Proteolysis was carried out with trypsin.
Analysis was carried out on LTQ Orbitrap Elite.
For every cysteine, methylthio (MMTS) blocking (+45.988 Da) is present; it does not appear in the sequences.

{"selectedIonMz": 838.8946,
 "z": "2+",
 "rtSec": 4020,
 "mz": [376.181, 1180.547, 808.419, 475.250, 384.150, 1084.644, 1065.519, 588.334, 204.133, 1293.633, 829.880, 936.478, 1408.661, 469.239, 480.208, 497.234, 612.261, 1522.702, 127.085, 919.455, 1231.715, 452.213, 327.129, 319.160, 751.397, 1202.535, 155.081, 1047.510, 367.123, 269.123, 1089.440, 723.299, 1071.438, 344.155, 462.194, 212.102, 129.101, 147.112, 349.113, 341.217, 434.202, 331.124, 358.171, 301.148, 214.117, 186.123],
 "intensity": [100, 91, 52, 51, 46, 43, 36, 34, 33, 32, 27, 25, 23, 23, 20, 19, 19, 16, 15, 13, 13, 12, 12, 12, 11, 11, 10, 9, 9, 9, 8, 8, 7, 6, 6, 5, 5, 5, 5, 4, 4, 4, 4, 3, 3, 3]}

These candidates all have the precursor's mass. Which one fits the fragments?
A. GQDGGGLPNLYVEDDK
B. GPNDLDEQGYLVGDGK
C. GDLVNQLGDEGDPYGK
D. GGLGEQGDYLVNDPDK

Answer: B

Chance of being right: 99%
Fragment matches: 127.085 (a2), 129.101 (y1-18), 147.112 (y1), 155.081 (b2), 186.123 (y2-18), 204.133 (y2), 212.102 (int. PN), 269.123 (b3), 301.148 (y3-18), 319.160 (y3), 327.129 (int. PND), 358.171 (y4-18), 367.123 (b4-17), 376.181 (y4), 384.150 (b4), 469.239 (a5), 475.250 (y5), 480.208 (b5-17), 497.234 (b5), 588.334 (y6), 612.261 (b6), 723.299 (b7-18), 751.397 (y7), 808.419 (y8), 829.880 (p-18(2+)), 919.455 (y9-17), 936.478 (y9), 1047.510 (y10-18), 1065.519 (y10), 1071.438 (b10-18), 1089.440 (b10), 1180.547 (y11), 1202.535 (b11), 1293.633 (y12), 1408.661 (y13), 1522.702 (y14)